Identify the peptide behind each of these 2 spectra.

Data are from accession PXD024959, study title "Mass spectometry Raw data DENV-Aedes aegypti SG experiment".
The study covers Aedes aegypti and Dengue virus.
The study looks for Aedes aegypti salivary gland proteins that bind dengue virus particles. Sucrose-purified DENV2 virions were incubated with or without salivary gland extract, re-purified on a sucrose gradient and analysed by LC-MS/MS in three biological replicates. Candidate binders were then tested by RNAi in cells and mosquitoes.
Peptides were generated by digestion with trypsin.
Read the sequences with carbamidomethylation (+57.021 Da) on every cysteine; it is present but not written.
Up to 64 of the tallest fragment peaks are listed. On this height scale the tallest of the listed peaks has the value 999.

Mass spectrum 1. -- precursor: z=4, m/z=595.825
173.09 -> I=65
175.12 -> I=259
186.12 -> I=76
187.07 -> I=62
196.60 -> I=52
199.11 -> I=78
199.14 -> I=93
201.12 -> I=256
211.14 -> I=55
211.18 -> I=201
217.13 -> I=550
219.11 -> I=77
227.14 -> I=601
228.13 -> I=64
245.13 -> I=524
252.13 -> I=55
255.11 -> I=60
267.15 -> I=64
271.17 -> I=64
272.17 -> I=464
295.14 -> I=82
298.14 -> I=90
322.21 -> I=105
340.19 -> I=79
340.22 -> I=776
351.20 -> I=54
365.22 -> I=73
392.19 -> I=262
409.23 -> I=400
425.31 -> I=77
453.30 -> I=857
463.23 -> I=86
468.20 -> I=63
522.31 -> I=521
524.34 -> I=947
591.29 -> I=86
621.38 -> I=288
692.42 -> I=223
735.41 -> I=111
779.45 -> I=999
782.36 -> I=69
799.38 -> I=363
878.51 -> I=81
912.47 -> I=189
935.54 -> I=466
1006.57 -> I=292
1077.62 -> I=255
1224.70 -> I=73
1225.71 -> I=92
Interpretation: GKQLADGELPFFAAGVSAVIHPR (firm)
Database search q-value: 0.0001 | Organism: Aedes aegypti
Fragment assignments: 779.45: y7, 217.13: int(PF-CO), 245.13: int(PF), 522.31: y4, 935.54: y9, 272.17: y2, 409.23: y3, 799.38: b8, 1006.57: y10, 621.38: y5, 392.19: int(PFF), 175.12: y1, 1077.62: y11, 692.42: y6, 912.47: b9, 591.29: int(PFFAAG), 463.23: int(PFFA), 295.14: int(FF), 878.51: y8, 340.19: int(ELP), 219.11: int(FA), 186.12: b2, 782.36: b8-NH3, 228.13: int(AGV), 267.15: int(FF-CO), 187.07: int(AD), 211.14: int(LP)

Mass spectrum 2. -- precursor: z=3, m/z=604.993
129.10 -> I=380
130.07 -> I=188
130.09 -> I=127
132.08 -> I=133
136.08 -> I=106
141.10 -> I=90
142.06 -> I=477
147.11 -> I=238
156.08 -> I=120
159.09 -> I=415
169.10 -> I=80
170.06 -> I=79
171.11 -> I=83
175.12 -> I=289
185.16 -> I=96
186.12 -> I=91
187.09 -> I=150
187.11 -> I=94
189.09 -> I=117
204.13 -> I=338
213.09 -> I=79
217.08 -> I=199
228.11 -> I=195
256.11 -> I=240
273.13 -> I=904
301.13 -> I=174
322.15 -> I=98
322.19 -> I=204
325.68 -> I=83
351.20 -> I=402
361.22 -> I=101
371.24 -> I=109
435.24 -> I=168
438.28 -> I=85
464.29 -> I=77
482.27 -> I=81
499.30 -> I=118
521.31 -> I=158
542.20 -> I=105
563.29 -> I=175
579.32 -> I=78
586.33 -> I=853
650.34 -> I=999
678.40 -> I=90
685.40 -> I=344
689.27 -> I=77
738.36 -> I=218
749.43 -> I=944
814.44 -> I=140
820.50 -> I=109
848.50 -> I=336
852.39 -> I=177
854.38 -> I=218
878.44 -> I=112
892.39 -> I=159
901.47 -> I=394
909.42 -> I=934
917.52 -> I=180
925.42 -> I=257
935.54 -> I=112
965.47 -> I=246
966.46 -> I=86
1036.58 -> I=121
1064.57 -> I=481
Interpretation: APIRPDVVSEVSQLM(+15.99)R (firm)
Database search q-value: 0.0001 | Organism: Aedes aegypti
Fragment assignments: 749.43: b7, 586.33: y5-CH4SO, 1064.57: b10, 901.47: y8-CH4SO, 685.40: y6-CH4SO, 848.50: b8, 175.12: y1, 965.47: y8, 917.52: b9-H2O, 563.29: y4, 435.24: y3, 814.44: y14-NH3^2+, 1036.58: a10, 499.30: y4-CH4SO, 878.44: y7, 935.54: b9, 820.50: a8, 371.24: y3-CH4SO, 322.15: y2, 141.10: a2, 438.28: b4, 325.68: b6^2+, 482.27: int(IRPD), 169.10: b2